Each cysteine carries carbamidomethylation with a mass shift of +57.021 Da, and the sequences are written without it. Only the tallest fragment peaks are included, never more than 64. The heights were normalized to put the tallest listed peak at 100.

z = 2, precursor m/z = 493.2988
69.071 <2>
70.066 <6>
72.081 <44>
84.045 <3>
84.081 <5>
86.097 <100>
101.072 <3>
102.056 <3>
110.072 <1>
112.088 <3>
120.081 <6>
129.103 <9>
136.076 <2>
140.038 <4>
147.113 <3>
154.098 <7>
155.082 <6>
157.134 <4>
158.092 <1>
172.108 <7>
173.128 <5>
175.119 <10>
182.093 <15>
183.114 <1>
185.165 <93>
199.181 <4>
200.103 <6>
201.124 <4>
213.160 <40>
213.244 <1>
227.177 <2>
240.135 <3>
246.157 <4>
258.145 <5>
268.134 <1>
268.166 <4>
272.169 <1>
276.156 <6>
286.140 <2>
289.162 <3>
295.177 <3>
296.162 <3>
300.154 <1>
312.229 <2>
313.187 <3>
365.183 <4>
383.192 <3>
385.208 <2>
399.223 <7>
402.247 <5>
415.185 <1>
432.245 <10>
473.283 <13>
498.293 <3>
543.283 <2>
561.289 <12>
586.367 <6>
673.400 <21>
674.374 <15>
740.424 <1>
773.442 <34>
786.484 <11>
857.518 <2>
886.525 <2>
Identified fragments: 147.11 (y1+ +K), 276.16 (y2+ +E), 432.25 (y4+ +GV), 561.29 (y5+ +E), 674.37 (y6+ +I), 773.44 (y7+ +V), 886.53 (y8+ +I), 213.16 (b2+ +VI), 312.23 (b3+ +V), 129.10 (y1-H2O+), 258.15 (y2-H2O+), 543.28 (y5-H2O+), 185.17 (a2+), 286.14 (internal-EGV), 300.15 (internal-IEG), 399.22 (internal-VIEG), 415.19 (internal-EGVE), 72.08 (imm V), 84.05 (imm E-H2O), 84.08 (imm K-NH3), 86.10 (imm L/I), 102.06 (imm E)
Match: VIVIEGVEK (90%)
Chemical formula: C45H80N10O14; Calculated mass: 984.5855 Da; Matched intensity: 67%

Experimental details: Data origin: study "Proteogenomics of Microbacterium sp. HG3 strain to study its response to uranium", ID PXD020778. Sample species: Microbacterium sp. The sample: strain: HG3. Proteins were proteolysed with trypsin. The instrument in this experiment was Q Exactive HF.